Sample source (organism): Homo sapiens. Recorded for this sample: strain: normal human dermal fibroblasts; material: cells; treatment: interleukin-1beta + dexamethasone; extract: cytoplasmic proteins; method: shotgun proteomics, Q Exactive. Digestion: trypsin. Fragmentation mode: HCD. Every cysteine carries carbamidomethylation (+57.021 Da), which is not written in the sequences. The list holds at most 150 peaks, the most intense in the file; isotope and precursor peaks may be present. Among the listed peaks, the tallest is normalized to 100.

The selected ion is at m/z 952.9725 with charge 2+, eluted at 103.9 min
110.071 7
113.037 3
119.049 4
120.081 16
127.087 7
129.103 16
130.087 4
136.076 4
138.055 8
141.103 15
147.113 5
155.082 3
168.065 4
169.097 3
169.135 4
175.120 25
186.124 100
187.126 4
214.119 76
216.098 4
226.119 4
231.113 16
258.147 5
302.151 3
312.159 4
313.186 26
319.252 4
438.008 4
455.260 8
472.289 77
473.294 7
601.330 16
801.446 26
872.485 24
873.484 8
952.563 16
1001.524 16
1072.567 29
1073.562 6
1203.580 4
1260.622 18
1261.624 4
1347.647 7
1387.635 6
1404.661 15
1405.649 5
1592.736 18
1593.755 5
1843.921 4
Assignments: y1 = 175.120 | a2 = 186.124 | a2 M+1 = 187.126 | b2 = 214.119 | b3 = 313.186 | y4-17 = 455.260 | y4 = 472.289 | y4 M+1 = 473.294 | y5 = 601.330 | y7 = 801.446 | y8 = 872.485 | y8 M+1 = 873.484 | y9 = 1001.524 | y10 = 1072.567 | y10 M+1 = 1073.562 | y11 = 1203.580 | y12 = 1260.622 | y12 M+1 = 1261.624 | y13 = 1347.647 | y14-17 = 1387.635 | y14 = 1404.661 | y16 = 1592.736
ID: NVVSTGSGMAEASLEPSIR
Certainty: 99%
Modified residues: none
Chemical formula: C78H133N23O30S
Bonds covered: 13 of 18
Source protein: G-protein coupled receptor 176 (GPR176, Q14439)
Residues: 346-364
Organism: Homo sapiens
Measured neutral mass: 1903.930 Da